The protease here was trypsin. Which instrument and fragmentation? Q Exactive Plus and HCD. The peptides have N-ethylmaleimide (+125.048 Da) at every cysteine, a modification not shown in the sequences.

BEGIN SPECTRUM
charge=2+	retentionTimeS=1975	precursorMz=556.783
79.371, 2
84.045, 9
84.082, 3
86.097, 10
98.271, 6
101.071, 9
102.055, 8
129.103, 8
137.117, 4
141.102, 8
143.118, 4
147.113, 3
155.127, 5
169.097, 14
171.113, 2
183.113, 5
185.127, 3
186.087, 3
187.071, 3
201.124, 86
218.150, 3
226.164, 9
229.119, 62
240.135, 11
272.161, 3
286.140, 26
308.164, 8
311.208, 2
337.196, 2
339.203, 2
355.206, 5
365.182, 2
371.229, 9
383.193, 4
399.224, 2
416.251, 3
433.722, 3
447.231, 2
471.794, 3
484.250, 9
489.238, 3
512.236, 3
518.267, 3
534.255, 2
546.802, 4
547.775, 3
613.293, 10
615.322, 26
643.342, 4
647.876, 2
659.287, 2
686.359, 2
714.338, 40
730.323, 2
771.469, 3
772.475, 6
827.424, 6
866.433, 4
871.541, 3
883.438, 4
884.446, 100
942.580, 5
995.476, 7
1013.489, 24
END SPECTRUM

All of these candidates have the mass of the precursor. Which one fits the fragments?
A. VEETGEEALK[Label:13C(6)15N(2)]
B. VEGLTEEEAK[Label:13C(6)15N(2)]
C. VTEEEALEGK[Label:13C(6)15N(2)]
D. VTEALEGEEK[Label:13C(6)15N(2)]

B, namely VEGLTEEEAK[Label:13C(6)15N(2)]. Matched ions (b and y): 4 for A, 12 for B, 4 for C and 4 for D.

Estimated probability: 0.99
Peaks accounted for: 155.127 y1 | 226.164 y2 | 355.206 y3 | 484.250 y4 | 613.293 y5 | 714.338 y6 | 827.424 y7 | 884.446 y8 | 1013.489 y9 | 229.119 b2 | 286.140 b3 | 399.224 b4 | 137.117 y1-H2O | 337.196 y3-H2O | 866.433 y8-H2O | 433.722 y8-H2O++ | 995.476 y9-H2O | 201.124 a2 | 371.229 a4 | 547.775 prec-H2O++ | 143.118 internal-GL-CO | 171.113 internal-GL | 187.071 internal-EG | 272.161 internal-GLT | 84.045 imm(E-H2O) | 86.097 imm(L/I) | 102.055 imm(E)